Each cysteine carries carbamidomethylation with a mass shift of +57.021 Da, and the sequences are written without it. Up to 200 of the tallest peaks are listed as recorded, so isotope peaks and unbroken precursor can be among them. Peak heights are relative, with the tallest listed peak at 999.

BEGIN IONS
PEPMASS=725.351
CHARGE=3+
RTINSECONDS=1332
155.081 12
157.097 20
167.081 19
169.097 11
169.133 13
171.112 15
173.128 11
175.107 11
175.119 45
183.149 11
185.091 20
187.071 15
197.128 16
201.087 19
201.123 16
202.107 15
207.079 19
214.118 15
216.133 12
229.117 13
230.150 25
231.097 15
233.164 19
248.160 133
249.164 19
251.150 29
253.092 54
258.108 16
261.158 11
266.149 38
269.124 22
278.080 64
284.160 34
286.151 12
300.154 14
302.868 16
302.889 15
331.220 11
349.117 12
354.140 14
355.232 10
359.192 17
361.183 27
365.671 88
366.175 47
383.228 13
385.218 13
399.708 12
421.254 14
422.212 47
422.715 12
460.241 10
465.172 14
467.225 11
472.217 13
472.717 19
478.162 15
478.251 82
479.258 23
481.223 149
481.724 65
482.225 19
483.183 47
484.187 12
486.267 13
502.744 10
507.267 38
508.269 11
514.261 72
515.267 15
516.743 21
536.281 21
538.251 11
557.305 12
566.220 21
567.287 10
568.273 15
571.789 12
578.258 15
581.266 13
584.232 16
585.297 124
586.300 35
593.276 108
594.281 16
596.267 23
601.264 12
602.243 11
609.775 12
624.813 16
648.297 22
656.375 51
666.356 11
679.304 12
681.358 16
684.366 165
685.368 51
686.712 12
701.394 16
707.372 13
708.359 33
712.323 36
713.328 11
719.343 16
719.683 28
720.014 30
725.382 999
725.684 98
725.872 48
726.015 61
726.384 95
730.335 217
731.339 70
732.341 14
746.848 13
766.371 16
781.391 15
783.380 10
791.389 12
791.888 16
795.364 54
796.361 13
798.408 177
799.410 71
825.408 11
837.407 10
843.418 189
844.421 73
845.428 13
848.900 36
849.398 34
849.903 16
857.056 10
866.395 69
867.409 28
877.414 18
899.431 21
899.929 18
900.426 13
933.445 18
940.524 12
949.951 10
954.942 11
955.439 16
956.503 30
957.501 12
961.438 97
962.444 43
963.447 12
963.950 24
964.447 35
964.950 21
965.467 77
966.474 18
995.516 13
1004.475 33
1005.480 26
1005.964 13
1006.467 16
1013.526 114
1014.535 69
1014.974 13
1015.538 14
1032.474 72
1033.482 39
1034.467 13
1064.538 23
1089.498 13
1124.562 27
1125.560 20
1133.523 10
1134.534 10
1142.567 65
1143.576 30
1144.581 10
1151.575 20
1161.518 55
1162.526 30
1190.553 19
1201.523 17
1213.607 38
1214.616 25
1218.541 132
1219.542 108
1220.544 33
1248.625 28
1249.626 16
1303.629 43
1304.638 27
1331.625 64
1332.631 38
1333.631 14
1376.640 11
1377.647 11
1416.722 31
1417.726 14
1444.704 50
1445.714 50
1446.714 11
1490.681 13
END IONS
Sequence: ERVEAVNM[Dioxidation]AEGIIHDTETK
Probability: 0.85
Alternative assignments: none in contention
Formula: C89H148N26O35S; Share of listed intensity explained: 65%; Bonds covered: 16 of 18; Stretches of unproven order: E1-R2, T18-K19
Annotated peaks: 730.335 y6, 843.418 y7, 798.408 b7, 684.366 b6, 481.223 b8(2+), 248.160 y2, 1218.541 b11, 585.297 b5, 1013.526 y9, 593.276 y5, 1219.542 b11 isotope, 961.438 b8, 365.671 y6(2+), 478.251 y4, 844.421 y7 isotope, 514.261 b4, 1032.474 b9, 799.410 b7 isotope, 731.339 y6 isotope, 1014.535 y9 isotope, 481.724 b8(2+) isotope, 1142.567 y10, 1331.625 b12, 278.080 internal NM[Dioxidation], 1161.518 b10, 253.092 internal HD, 685.368 b6 isotope, 656.375 a6, 1445.714 b13 isotope, 1444.704 b13, 483.183 internal HDTE, 366.175 internal IHD, 422.212 y7(2+), 1303.629 a12, 962.444 b8 isotope, 1033.482 b9 isotope, 1332.631 b12 isotope, 1213.607 y11, 507.267 y9(2+), 848.900 b15(2+), 712.323 y6-H2O, 586.300 b5 isotope, 964.447 b17(2+) isotope, 849.398 b15(2+) isotope, 1220.544 b11 2nd isotope, 1004.475 a9, 1162.526 b10 isotope, 956.503 y8, 720.014 p-H2O(3+) 2nd isotope, 1143.576 y10 isotope, 251.150 internal IH, 719.683 p-H2O(3+) isotope, 1124.562 y10-H2O, 1304.638 a12 isotope, 1005.480 a9 isotope, 1214.616 y11 isotope, 230.150 y2-H2O, 963.950 b17(2+), 479.258 internal IIHD, 269.124 b2-NH3, 516.743 b9(2+), 899.431 b16(2+), 964.950 b17(2+) 2nd isotope, 1125.560 y10-H2O isotope, 249.164 y2 isotope, 201.087 internal EA, 482.225 b8(2+) 2nd isotope, 899.929 b16(2+) isotope, 933.445 a8, 359.192 y3-H2O, 1201.523 b11-NH3, 791.888 b14(2+) isotope, 594.281 y5 isotope, 201.123 internal VE-CO, 849.903 b15(2+) 2nd isotope, 258.108 internal AEG, 955.439 b17-NH3(2+), 719.343 p-H2O(3+), 1006.467 b18-NH3(2+) isotope, 187.071 internal EG, 515.267 b4 isotope, 478.162 internal NM[Dioxidation]AE, 171.112 internal AV, 231.097 internal TE, 214.118 internal VN, 568.273 b5-NH3, 354.140 internal HDT, 1015.538 y9 2nd isotope, 421.254 internal GIIH, 1333.631 b12 2nd isotope, 732.341 y6 2nd isotope, 300.154 internal VEA, 472.217 b8-H2O(2+), 229.117 internal VE, 995.516 y9-H2O, 1005.964 b18-NH3(2+), 486.267 a4, 385.218 b3, 900.426 b16(2+) 2nd isotope, 1490.681 y13, 845.428 y7 2nd isotope, 581.266 b10(2+), 399.708 b7(2+), 571.789 y10(2+), 557.305 a5, 349.117 internal NM[Dioxidation]A, 286.151 b2, 422.715 y7(2+) isotope, 791.389 b14(2+), 963.447 b8 2nd isotope, 484.187 internal HDTE isotope, 601.264 b11-NH3(2+), 609.775 b11(2+), 957.501 y8 isotope, 1376.640 y12, 666.356 b6-H2O, 825.408 y7-H2O, 954.942 b17-H2O(2+), 1446.714 b13 2nd isotope, 1377.647 y12 isotope, 467.225 internal IHDT, 713.328 y6-H2O isotope, 1144.581 y10 2nd isotope, 460.241 y4-H2O, 1133.523 a10, 567.287 b5-H2O, 1134.534 a10 isotope

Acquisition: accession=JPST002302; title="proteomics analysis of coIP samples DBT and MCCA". Sample species: Mus musculus. Enzyme: trypsin. Instrument: Q Exactive (fragmentation by HCD).